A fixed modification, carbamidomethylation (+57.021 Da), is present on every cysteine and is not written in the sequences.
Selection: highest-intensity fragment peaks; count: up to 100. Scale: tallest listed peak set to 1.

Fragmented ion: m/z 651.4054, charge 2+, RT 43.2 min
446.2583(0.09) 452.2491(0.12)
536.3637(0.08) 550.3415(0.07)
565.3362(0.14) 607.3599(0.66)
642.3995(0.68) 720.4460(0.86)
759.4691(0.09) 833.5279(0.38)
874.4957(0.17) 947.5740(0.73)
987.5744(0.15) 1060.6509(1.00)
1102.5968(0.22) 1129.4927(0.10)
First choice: QLLNILGIVYR, almost certain, 99%
Chemical formula: C61H104N16O15; Calculated monoisotopic mass: 1300.7867 Da; Intensity explained: 84%; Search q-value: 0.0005; Precursor neutral mass: 1300.796 Da; Residues the ladder does not order: Q1-L2, I8-R11
What each peak is: 1060.6509 -> y9 | 720.4460 -> y6 | 947.5740 -> y8 | 642.3995 -> precursor-18^2 | 607.3599 -> y5 | 833.5279 -> y7 | 565.3362 -> b5-17 | 452.2491 -> b4-17 | 550.3415 -> y4

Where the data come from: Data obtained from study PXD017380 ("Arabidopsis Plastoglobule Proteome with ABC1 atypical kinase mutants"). Source species: Arabidopsis thaliana. The digest was prepared with trypsin. MS instrument: Q Exactive.